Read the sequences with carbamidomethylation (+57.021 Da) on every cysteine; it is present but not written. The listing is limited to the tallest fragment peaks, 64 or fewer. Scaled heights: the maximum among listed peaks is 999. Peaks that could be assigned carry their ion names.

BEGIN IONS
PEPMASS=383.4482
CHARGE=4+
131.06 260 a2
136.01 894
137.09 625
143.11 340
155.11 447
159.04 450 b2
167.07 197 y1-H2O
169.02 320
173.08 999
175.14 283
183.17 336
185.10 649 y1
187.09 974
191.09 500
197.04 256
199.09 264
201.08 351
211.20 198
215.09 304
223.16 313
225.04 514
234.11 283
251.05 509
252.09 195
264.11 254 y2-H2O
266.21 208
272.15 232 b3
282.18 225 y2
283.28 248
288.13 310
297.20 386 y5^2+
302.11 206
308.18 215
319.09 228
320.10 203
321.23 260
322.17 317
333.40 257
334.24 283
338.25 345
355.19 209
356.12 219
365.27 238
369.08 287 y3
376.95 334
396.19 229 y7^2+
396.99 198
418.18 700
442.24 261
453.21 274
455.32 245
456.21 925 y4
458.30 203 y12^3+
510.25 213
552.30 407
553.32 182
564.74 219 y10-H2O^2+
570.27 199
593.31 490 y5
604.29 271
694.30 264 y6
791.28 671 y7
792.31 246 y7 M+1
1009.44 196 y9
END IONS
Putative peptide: ASLLHSMPTHSSPR[Label:13C(6)15N(4)]
P(correct): 0.99
Modified residues: a heavy SILAC label on R14
Precursor error: -0.7 ppm
Explained intensity: 29%
Protein: CLIP-associating protein 2 (CLASP2, O75122)
Protein positions: 1002-1015
Species: Homo sapiens
Neutral mass: 1529.764 Da

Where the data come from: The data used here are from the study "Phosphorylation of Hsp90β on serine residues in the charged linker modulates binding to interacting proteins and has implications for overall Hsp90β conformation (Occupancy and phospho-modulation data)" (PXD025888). The sample under study is from Homo sapiens. Data were collected on Orbitrap Fusion. MS2 resolution: low (0.5 m/z tolerance).